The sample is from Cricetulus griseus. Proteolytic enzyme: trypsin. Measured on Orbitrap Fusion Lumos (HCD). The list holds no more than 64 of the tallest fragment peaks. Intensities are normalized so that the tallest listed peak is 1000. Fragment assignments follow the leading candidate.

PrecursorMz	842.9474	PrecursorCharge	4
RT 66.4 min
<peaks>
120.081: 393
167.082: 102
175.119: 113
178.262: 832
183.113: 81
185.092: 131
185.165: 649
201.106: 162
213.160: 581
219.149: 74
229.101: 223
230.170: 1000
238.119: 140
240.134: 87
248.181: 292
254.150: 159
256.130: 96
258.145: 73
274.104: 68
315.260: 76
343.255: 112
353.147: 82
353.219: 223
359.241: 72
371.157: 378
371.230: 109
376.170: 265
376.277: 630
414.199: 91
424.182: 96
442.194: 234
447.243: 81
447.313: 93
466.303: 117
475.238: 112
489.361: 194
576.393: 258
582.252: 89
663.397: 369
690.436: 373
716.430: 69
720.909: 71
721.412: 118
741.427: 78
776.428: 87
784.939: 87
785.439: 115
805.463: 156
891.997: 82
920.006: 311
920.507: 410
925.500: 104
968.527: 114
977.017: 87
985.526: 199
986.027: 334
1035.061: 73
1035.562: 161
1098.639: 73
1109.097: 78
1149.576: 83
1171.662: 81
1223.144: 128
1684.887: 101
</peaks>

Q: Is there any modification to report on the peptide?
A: Yes, report a TMT 6/10/11-plex tag on K21 and a TMT 6/10/11-plex tag on K27.

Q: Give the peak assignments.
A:
ion	m/z
y1	376.277
y2	489.361
y3	576.393
y4	690.436
y5	805.463
y6	968.527
y7++	663.397
y8++	720.909
y9++	784.939
y12++	920.006
y13++	985.526
y14++	1035.061
b2	213.160
b10	925.500
y9-NH3++	776.428
y13-NH3++	977.017
b5-H2O	466.303
a2	185.165
prec++	1684.887
internal SAP-H2O	238.119
internal SAP	256.130
internal SAD	274.104
internal PSAD	371.157
internal PMF	376.170
internal PSADA	442.194
internal PMFV	475.238
Imm-F	120.081
tag ion	230.170
y8++ isotope	721.412
y9++ isotope	785.439
y12++ isotope	920.507
y13++ isotope	986.027
y14++ isotope	1035.562

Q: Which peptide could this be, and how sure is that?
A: VIISAPSADAPMFVMGVNQDK(tmt)YDNSLK(tmt)
How sure: high

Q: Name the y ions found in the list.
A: y1, y2, y3, y4, y5, y6, y7, y8, y9, y12, y13 and y14.

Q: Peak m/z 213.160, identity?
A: m/z 213.160 is due to b2, that is, the first 2 residues (VI), charge 1+.